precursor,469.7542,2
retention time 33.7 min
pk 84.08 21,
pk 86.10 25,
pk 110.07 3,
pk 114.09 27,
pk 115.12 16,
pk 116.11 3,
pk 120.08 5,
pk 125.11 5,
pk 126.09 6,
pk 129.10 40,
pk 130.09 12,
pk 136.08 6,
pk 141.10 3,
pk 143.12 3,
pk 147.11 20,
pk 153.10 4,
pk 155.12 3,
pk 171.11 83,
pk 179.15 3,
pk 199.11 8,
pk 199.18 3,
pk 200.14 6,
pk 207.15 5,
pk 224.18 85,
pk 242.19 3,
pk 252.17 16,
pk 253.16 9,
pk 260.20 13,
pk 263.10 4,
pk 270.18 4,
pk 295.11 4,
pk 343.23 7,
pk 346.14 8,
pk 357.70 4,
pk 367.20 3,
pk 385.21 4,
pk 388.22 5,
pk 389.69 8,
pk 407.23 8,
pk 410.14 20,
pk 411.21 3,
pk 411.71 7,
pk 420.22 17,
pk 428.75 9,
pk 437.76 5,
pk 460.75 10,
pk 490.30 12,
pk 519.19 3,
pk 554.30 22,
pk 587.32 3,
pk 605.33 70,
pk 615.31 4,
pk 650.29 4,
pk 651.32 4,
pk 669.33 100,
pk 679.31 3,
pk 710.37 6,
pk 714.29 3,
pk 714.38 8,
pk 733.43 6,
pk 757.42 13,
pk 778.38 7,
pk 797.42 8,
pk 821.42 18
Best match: [Acetyl]-VKDFM[Oxidation]LK
Estimated probability: 85%
Close rivals: other, 15%
Mods: acetylation on the N-terminus and oxidation on M5 | Molecular formula: C43H71N9O12S | Calculated mass: 937.4943 Da | Precursor mass error: -0.5 ppm | Matched intensity: 56% | Backbone bonds with an ion: 6 of 6 | Residues the ladder does not order: none
Fragment matches: {"84.08": "K-NH3 immonium", "86.10": "L/I immonium", "114.09": "a1", "120.08": "F immonium", "129.10": "y1-H2O", "130.09": "y1-NH3", "147.11": "y1", "242.19": "a2", "252.17": "b2-H2O", "253.16": "b2-NH3", "260.20": "y2", "270.18": "b2", "343.23": "y3-CH4SO", "367.20": "b3-H2O", "385.21": "b3", "407.23": "y3", "410.14": "internal DFM[Oxidation]", "437.76": "prec-CH4SO²⁺", "460.75": "prec-H2O²⁺", "490.30": "y4-CH4SO", "554.30": "y4", "605.33": "y5-CH4SO", "615.31": "b5-CH4SO", "651.32": "y5-H2O", "669.33": "y5", "679.31": "b5", "733.43": "y6-CH4SO", "797.42": "y6"}

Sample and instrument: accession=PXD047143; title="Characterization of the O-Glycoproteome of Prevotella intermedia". Organism(s): Prevotella intermedia ATCC 25611 = DSM 20706. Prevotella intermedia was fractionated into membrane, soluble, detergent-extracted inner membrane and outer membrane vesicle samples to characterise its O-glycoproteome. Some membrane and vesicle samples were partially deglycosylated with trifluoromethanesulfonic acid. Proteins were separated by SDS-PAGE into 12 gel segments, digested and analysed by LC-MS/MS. Conditions of this sample: strain: ATCC 25611. Protein digestion was performed with trypsin. Instrument: Orbitrap Fusion Lumos.